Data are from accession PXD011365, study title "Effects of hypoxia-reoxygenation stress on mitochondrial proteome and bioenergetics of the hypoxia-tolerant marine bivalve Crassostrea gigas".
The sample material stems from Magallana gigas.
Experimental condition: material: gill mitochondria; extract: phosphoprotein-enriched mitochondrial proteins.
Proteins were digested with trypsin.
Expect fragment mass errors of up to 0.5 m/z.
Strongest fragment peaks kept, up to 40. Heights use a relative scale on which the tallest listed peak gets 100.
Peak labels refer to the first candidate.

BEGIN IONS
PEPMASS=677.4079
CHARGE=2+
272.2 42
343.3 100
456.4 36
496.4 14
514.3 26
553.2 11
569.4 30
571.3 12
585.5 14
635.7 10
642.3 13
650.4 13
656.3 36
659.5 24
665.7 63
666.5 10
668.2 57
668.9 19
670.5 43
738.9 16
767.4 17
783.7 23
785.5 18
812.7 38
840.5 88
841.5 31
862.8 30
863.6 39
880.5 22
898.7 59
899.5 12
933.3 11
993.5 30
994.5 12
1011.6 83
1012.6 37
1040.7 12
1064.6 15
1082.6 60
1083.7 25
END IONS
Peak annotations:
y2 +PR	272.2
y3 +A	343.3
y4 +L	456.4
y5 +L	569.4
y6 +T	670.5
y7 +L	783.7
y8 +G	840.5
y10 +SL	1040.7
y11 2+ +E	585.5
b5	514.3
b6 +G	571.3
b8 +LT	785.5
b9 +L	898.7
b10 +L	1011.6
b11 +A	1082.6
b5-H2O	496.4
b6-H2O	553.2
b9-H2O	880.5
b11-H2O	1064.6
parent-H2O 2+	668.2
y8 iso1	841.5
b9 iso1	899.5
b10 iso1	1012.6
b11 iso1	1083.7
Sequence: IAESLGLTLLAPR (confidence 99%)
Molecular formula: C61H108N16O18; Calculated mass: 1352.8028 Da; Error: -1.1 ppm; Intensity explained: 70%; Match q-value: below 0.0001; Measured neutral mass: 1352.801 Da; Residues whose order the peaks leave open: I1-A2, S4-L5, P12-R13